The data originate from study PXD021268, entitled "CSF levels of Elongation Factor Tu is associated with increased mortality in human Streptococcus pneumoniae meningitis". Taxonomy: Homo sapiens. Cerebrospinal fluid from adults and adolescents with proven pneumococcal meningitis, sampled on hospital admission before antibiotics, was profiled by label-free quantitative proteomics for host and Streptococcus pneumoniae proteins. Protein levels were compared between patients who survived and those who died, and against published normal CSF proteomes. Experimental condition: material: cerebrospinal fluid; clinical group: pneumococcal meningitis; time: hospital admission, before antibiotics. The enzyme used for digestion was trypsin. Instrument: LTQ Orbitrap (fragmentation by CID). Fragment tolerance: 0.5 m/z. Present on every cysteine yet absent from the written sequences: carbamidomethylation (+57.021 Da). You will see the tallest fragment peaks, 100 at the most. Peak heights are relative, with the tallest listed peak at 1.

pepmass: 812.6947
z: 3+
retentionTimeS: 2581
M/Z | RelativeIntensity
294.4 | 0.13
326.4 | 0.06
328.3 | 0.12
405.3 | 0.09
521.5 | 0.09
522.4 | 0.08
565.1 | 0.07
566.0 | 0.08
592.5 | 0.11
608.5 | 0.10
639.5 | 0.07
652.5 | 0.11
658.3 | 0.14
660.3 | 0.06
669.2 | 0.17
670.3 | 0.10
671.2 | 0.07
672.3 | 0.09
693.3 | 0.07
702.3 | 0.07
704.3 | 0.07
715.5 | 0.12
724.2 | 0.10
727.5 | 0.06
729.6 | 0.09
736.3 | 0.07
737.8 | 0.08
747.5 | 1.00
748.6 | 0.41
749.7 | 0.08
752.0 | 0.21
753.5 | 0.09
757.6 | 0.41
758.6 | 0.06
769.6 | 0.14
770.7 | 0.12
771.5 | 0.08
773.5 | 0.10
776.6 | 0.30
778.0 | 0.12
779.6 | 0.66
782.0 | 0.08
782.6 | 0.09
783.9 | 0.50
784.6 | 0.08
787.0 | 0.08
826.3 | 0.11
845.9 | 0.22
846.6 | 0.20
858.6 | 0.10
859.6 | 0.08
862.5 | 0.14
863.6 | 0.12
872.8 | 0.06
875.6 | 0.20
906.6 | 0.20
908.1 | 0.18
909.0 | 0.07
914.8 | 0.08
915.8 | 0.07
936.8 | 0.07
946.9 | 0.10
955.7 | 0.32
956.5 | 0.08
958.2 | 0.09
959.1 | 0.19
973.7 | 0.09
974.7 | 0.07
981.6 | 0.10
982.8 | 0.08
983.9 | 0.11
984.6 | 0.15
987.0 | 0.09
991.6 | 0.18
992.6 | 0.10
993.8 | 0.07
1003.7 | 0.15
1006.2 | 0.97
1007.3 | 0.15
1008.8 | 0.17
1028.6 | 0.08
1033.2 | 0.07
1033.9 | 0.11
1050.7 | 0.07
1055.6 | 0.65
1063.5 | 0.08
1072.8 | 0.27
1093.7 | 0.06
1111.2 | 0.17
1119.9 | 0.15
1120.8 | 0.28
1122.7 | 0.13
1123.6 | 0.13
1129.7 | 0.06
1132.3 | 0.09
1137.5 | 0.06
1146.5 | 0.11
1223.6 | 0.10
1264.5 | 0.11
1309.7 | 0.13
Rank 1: TPEVTCVVVDVSHEDPEVQFK with a sodium ion in place of a proton (+21.982 Da); the site is not settled (strong, 90%)
Organism: Homo sapiens | Precursor neutral mass: 2435.062 Da
Assigned peaks: y6 747.5, y7 862.5, y10²⁺ 608.5, y12²⁺ 715.5, y19²⁺ 1119.9, b17²⁺ 958.2, y6 M+1 748.6